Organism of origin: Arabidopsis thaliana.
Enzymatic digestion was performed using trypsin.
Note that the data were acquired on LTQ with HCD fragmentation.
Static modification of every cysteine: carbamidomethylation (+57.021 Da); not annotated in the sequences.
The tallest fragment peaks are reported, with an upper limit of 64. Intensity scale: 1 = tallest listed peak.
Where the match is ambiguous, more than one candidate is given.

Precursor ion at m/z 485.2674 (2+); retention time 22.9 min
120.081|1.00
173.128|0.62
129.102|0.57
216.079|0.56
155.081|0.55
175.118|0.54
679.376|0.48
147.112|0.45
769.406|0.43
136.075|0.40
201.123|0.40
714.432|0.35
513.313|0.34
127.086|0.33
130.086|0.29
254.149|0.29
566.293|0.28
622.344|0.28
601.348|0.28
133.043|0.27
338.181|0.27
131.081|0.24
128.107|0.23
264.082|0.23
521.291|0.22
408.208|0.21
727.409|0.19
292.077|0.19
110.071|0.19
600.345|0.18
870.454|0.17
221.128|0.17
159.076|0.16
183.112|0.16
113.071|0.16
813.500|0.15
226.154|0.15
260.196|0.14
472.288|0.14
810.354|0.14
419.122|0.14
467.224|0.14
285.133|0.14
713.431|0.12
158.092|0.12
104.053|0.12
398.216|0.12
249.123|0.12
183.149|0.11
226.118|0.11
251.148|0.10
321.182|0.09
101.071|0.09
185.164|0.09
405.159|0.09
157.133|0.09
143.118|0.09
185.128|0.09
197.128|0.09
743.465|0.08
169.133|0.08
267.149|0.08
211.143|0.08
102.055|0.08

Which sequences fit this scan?
VTFTLSSSK - very high, 99%

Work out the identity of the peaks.
immonium F 120.081, a2 173.128, y1-H2O 129.102, y1 147.112, y7 769.406, b2 201.123, y1-NH3 130.086, y6 622.344, y5 521.291, y4 408.208, y8 870.454, b2-H2O 183.112
Probable co-eluting peptide: GPVIQSPIR/2 at m/z 483.79, with b2 155.081, y1 175.118, b3 254.149, y4 472.288, y5 600.345, b7 679.376, y6 713.431